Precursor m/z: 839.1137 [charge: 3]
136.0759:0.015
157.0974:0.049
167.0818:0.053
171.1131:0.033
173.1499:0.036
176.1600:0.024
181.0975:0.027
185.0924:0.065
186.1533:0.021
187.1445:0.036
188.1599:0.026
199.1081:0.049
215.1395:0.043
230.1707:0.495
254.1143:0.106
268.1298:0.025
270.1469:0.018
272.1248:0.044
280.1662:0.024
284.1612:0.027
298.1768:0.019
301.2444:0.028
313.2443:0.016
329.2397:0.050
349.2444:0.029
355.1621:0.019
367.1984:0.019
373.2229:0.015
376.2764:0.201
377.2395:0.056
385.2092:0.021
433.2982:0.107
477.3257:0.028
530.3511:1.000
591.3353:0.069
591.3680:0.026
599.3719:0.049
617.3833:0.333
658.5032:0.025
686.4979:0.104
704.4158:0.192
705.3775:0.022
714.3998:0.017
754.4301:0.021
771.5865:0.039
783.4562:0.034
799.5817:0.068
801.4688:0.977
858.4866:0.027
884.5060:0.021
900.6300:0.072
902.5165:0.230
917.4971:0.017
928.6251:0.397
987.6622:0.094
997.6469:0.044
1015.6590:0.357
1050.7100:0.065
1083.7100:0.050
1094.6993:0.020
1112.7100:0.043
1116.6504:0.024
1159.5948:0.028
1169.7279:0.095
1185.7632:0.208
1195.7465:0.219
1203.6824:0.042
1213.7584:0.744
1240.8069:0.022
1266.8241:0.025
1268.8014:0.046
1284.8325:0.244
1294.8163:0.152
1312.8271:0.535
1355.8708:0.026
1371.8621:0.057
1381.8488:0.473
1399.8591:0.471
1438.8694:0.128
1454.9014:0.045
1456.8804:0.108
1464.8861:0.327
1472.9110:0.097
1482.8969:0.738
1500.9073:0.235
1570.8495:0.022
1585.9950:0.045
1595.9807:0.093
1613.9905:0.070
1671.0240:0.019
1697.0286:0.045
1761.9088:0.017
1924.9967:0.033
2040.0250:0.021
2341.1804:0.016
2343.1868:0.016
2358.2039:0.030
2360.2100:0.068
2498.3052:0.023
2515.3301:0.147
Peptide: [+229.1629]-FVDNMYK[+229.1629]GGQYYNTK[+229.1629]
Match probability: 90%
Molecular formula: C107[13C]12H178N23[15N]3O31S; Monoisotopic mass: 2514.3186 Da; Share of listed intensity explained: 10%; Bond coverage: 10 of 14; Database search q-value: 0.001; Taxon: Homo sapiens; Observed mass: 2514.319 Da
Assigned peaks:
- imm Y, 136.0759
- cleaved tag, 230.1707
- a1, 349.2444
- y1, 376.2764
- b1, 377.2395
- y2, 477.3257
- b3, 591.3353
- y3, 591.3680
- b4, 705.3775
- y4, 754.4301
- y5, 917.4971
- y8, 1159.5948
- b11, 1761.9088
- y13, 2040.0250
- precursor, 2515.3301

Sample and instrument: The sample was sourced from Homo sapiens. Experimental condition: strain: iPSC line with NKX2-1 GFP and SFTPC tdTomato reporters; material: iPSC-derived alveolar epithelial type 2 cells; genotype: doxycycline-inducible KRAS G12D in AAVS1; extract: whole proteome; tmt mix: doxycycline vs vehicle. The digestion used trypsin. MS/MS acquired on Q Exactive HF-X. Fragment m/z values are singly charged equivalents where a charge could be assigned, and as recorded otherwise.